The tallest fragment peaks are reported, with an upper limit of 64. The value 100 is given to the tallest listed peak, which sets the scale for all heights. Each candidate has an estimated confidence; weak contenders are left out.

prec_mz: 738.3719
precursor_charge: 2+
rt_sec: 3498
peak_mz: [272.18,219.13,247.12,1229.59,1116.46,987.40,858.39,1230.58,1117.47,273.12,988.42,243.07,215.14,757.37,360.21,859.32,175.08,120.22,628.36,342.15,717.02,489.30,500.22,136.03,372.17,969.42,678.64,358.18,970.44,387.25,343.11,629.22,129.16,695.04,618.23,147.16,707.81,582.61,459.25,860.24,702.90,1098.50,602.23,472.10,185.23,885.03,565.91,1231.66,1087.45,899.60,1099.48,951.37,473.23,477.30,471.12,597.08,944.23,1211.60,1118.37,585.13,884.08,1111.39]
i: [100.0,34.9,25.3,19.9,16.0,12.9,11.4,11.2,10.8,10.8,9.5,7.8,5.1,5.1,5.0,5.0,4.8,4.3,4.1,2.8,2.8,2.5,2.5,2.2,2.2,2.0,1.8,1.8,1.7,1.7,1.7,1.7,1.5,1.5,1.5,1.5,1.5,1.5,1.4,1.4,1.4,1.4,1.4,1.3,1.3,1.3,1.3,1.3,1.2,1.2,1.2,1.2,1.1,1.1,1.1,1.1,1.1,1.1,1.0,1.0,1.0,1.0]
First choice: FVLEETEQLDPR
How sure: 99%
Other contenders: none close
Chemical formula: C65H102N16O23; Theoretical neutral mass: 1474.7304 Da; Error: -0.8 ppm; Matched intensity: 78%; Measured neutral mass: 1474.729 Da
Assigned peaks: {"175.08": "y1", "219.13": "a2", "247.12": "b2", "272.18": "y2", "342.15": "b3-H2O", "360.21": "b3", "489.30": "b4", "500.22": "y4", "628.36": "y5", "629.22": "y5 iso1", "757.37": "y6", "858.39": "y7", "859.32": "y7 iso1", "969.42": "y8-H2O", "987.40": "y8", "988.42": "y8 iso1", "1116.46": "y9", "1117.47": "y9 iso1", "1229.59": "y10", "1230.58": "y10 iso1"}

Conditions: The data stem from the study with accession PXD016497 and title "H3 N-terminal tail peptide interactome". The sample was prepared from Xenopus laevis. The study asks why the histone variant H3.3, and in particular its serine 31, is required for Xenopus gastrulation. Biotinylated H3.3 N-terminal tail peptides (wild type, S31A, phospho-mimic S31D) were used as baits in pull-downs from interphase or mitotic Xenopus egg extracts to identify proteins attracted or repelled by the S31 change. Experimental condition: material: egg extract; extract: biotinylated H3.3 N-terminal tail peptide pull-down, streptavidin beads. Protein digestion was performed with trypsin. Instrument used: Orbitrap Fusion. Fragmentation used: HCD. Fragment tolerance: 0.5 m/z.